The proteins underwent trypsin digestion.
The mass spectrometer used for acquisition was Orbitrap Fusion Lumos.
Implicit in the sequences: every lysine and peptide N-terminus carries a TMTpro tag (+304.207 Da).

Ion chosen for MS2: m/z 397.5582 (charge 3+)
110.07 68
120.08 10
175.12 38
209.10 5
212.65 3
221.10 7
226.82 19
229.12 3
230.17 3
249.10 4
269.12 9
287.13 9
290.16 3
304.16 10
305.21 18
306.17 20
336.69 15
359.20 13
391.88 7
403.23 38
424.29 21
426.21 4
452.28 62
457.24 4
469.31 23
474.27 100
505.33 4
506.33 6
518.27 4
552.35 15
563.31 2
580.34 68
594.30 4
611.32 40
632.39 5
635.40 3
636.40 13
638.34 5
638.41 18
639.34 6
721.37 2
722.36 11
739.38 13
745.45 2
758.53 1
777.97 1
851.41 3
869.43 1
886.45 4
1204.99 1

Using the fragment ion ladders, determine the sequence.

Precursor m/z 397.5582, charge 3+, neutral mass 1189.653 Da.

Reading the y ions from the C-terminus, with water plus a proton (19.018) as the start:
y1 175.12: +156.10 = R
y2 304.16: +129.04 = E
y3 403.23: +99.07 = V
y4 474.27: +71.04 = A
y5 611.32: +137.05 = H
y6 739.38: +128.06 = Q
Remaining mass between the last y ion and MH+: 451.28 = F with the terminal +304.21

b ladder, starting at 1.007 for a proton, read from the N-terminus:
b1 452.28: +451.27 = F with the terminal +304.21
b2 580.34: +128.06 = Q

Matched to FQHAVER, 1189.653 Da calc.

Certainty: 99%
Annotation: y4 (474.27), immonium H (110.07), b2 (580.34), b1 (452.28), y5 (611.32), y1 (175.12), y3 (403.23), a1 (424.29), y5++ (306.17), intact tag (305.21), a2 (552.35), b3++ (359.20), y6 (739.38), y6-NH3 (722.36), y2 (304.16), immonium F (120.08), y2-NH3 (287.13), precursor-NH3+++ (391.88), int. HA (209.10), y5-NH3 (594.30), y4-NH3 (457.24), int. VE (229.12), y6-H2O (721.37), b2-NH3 (563.31)